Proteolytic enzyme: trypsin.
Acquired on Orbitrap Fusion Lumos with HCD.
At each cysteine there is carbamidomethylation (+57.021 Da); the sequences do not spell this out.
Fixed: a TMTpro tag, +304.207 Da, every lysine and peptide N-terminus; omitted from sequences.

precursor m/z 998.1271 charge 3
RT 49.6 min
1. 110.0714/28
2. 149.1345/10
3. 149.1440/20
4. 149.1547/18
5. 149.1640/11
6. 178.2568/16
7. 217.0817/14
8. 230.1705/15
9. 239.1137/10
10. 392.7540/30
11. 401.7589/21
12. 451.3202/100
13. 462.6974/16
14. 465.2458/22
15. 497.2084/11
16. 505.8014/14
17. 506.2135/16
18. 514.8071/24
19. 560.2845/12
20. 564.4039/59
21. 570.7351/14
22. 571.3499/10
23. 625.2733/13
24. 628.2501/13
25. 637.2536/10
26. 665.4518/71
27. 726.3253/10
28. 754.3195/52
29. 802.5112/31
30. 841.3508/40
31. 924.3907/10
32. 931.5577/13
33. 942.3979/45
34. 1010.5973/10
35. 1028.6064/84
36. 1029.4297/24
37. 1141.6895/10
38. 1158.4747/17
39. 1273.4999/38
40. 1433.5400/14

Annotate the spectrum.
  451.32 y1
  564.40 y2
  665.45 y3
  802.51 y4
  401.76 y4^2
  931.56 y5
  1028.61 y6
  514.81 y6^2
  1141.69 y7
  571.35 y7^2
  465.25 b1
  625.27 b2
  754.32 b3
  841.35 b4
  942.40 b5
  1029.43 b6
  1158.47 b7
  1273.50 b8
  1433.54 b9
  392.75 y4-H2O^2
  1010.60 y6-H2O
  505.80 y6-H2O^2
  924.39 b5-H2O
  726.33 a3
  217.08 ES internal
  239.11 HT internal
  110.07 Imm-H

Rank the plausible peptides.
CCESTSEDCMASELPEHTIK
Reliability: 0.99

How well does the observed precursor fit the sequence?
The deviation from the calculated m/z of 998.1266 is +0.5 ppm.

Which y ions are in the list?
y1, y2, y3, y4, y5, y6 and y7.